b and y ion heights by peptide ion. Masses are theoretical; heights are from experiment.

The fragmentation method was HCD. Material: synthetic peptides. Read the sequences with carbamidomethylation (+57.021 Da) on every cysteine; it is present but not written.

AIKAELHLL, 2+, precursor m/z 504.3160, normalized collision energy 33
132.102 : 47 y1
185.128 : 247 b2
245.186 : 351 y2
313.223 : 42 b3
313.697 : 3 b6²⁺
382.227 : 1000 b7²⁺
384.261 : 112 b4
412.255 : 715 y7²⁺
438.769 : 80 b8²⁺
468.797 : 83 y8²⁺
495.329 : 144 y4
513.303 : 91 b5
624.372 : 104 y5
626.387 : 273 b6
695.409 : 428 y6
763.446 : 251 b7
823.504 : 475 y7
876.530 : 5 b8
936.588 : 12 y8

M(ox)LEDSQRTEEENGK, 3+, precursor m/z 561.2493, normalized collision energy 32
147.113 : 56 y1
204.134 : 125 y2
261.127 : 125 b2
288.635 : 4 y5²⁺
318.177 : 105 y3
390.169 : 70 b3
438.698 : 4 b7²⁺
447.220 : 52 y4
481.731 : 42 y8²⁺
489.221 : 4 b8²⁺
505.196 : 18 b4
545.760 : 67 y9²⁺
576.262 : 69 y5
589.276 : 343 y10²⁺
646.789 : 468 y11²⁺
705.305 : 35 y6
711.311 : 1000 y12²⁺
767.853 : 269 y13²⁺
806.353 : 38 y7
962.454 : 6 y8

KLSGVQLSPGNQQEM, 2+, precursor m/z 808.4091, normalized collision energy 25
150.058 : 65 y1
242.186 : 42 b2
279.101 : 69 y2
329.218 : 38 b3
407.159 : 91 y3
485.308 : 217 b5
535.218 : 26 y4
541.304 : 12 b11²⁺
605.333 : 150 b12²⁺
613.367 : 126 b6
649.261 : 15 y5
669.362 : 209 b13²⁺
706.282 : 18 y6
726.451 : 529 b7
733.884 : 312 b14²⁺
803.335 : 1000 y7
813.483 : 995 b8
890.367 : 375 y8
910.536 : 21 b9
967.557 : 58 b10
1003.451 : 29 y9
1081.600 : 125 b11
1131.510 : 45 y10
1209.659 : 137 b12
1337.717 : 71 b13
1374.632 : 11 y13

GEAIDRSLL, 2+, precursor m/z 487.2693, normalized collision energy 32
132.102 : 157 y1
187.071 : 640 b2
245.186 : 28 y2
258.108 : 257 b3
358.719 : 22 y6²⁺
365.180 : 10 b7²⁺
371.193 : 9 b4
421.722 : 9 b8²⁺
488.319 : 145 y4
603.346 : 718 y5
642.321 : 34 b6
716.430 : 601 y6
729.353 : 135 b7
787.467 : 1000 y7
842.437 : 128 b8

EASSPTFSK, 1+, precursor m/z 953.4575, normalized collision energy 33
147.113 : 58 y1
201.087 : 43 b2
234.145 : 142 y2
288.119 : 44 b3
375.151 : 67 b4
381.213 : 366 y3
472.204 : 20 b5
482.261 : 87 y4
573.251 : 51 b6
579.314 : 1000 y5
666.346 : 224 y6
720.320 : 41 b7
753.378 : 158 y7
807.352 : 29 b8
824.415 : 62 y8

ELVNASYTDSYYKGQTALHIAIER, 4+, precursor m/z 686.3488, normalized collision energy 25
175.119 : 148 y1
243.134 : 620 b2
342.202 : 120 b3
369.716 : 100 y6²⁺
446.261 : 40 y12³⁺
456.245 : 46 b4
488.283 : 89 y4
527.282 : 61 b5
583.981 : 71 y15³⁺
604.841 : 56 y11²⁺
614.314 : 70 b6
622.323 : 161 y16³⁺
656.006 : 285 y17³⁺
710.360 : 530 y18³⁺
739.371 : 1000 y19³⁺
763.050 : 446 y20³⁺
801.064 : 705 y21³⁺
834.087 : 323 y22³⁺
932.981 : 83 y16²⁺
983.505 : 156 y17²⁺

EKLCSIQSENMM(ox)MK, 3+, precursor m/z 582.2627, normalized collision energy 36
147.113 : 584 y1
258.145 : 394 b2
278.153 : 449 y2
371.229 : 487 b3
425.189 : 796 y3
531.260 : 326 b4
556.229 : 542 y4
618.292 : 496 b5
670.272 : 991 y5
731.376 : 306 b6
799.315 : 177 y6
886.347 : 1000 y7
1014.405 : 155 y8

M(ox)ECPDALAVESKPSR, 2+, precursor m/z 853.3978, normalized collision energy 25
175.119 : 31 y1
262.151 : 9 y2
277.085 : 221 b2
359.204 : 412 y3
437.116 : 663 b3
487.299 : 78 y4
529.304 : 10 y10²⁺
574.331 : 200 y5
635.344 : 178 y12²⁺
649.196 : 87 b5
703.373 : 271 y6
715.359 : 660 y13²⁺
720.233 : 89 b6
779.880 : 31 y14²⁺
802.442 : 237 y7
833.317 : 155 b7
873.479 : 434 y8
904.354 : 83 b8
986.563 : 236 y9
1003.422 : 87 b9
1057.600 : 209 y10
1132.465 : 65 b10
1172.627 : 46 y11
1219.497 : 17 b11
1269.680 : 1000 y12
1347.592 : 51 b12
1429.710 : 118 y13
1558.753 : 32 y14

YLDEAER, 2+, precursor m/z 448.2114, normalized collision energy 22
175.119 : 22 y1
277.155 : 244 b2
304.162 : 13 y2
310.138 : 3 y5²⁺
366.680 : 19 y6²⁺
375.199 : 58 y3
392.182 : 39 b3
504.241 : 85 y4
521.224 : 10 b4
619.268 : 1000 y5
721.304 : 3 b6
732.352 : 164 y6

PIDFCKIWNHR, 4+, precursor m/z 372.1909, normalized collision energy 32
156.593 : 68 y2²⁺
175.119 : 1000 y1
211.144 : 149 b2
312.178 : 261 y2
326.171 : 232 b3
426.221 : 228 y3
427.243 : 70 y6²⁺
507.259 : 94 y7²⁺
612.300 : 394 y4
638.306 : 68 y9²⁺
725.384 : 191 y5

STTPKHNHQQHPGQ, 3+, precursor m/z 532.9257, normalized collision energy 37
147.076 : 425 y1
189.087 : 173 b2
204.098 : 423 y2
301.151 : 1000 y3
541.747 : 91 y9²⁺
580.284 : 58 b10²⁺
654.321 : 103 y11²⁺
1031.502 : 66 b9
1082.487 : 80 y9

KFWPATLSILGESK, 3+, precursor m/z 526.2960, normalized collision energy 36
147.113 : 151 y1
234.145 : 606 y2
267.150 : 32 y5²⁺
276.171 : 37 b2
280.155 : 36 b4²⁺
363.187 : 83 y3
420.209 : 834 y4
462.250 : 275 b3
466.255 : 20 b8²⁺
533.293 : 1000 y5
559.303 : 28 b4
630.340 : 245 b5
646.377 : 257 y6
731.388 : 419 b6
733.409 : 620 y7
844.472 : 97 b7
846.493 : 94 y8
931.504 : 133 b8
947.541 : 62 y9
1044.588 : 36 b9

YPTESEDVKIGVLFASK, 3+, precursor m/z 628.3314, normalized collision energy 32
147.113 : 317 y1
234.145 : 292 y2
261.123 : 231 b2
305.182 : 244 y3
362.171 : 71 b3
452.250 : 209 y4
481.805 : 181 y9²⁺
491.214 : 72 b4
531.340 : 408 y10²⁺
565.334 : 196 y5
581.785 : 46 b10²⁺
588.853 : 57 y11²⁺
610.296 : 52 b11²⁺
653.374 : 43 y12²⁺
696.890 : 327 y13²⁺
721.424 : 870 y7
761.412 : 331 y14²⁺
811.935 : 1000 y15²⁺
822.315 : 317 b7
834.508 : 785 y8
860.462 : 501 y16²⁺
921.384 : 103 b8
962.603 : 189 y9
1049.479 : 46 b9
1061.672 : 81 y10
1176.699 : 34 y11
1392.773 : 44 y13

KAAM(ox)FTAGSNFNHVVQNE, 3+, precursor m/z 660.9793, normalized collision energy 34
148.060 : 789 y1
200.139 : 84 b2
262.103 : 428 y2
271.176 : 88 b3
333.668 : 100 b6²⁺
418.212 : 124 b4
498.234 : 83 b10²⁺
565.280 : 131 b5
571.769 : 85 b11²⁺
666.328 : 269 b6
697.320 : 1000 b13²⁺
737.365 : 173 b7
746.854 : 430 b14²⁺
794.387 : 99 b8
796.388 : 452 b15²⁺
860.417 : 112 b16²⁺
881.419 : 87 b9
995.461 : 192 b10
1142.530 : 102 b11
1256.573 : 388 b12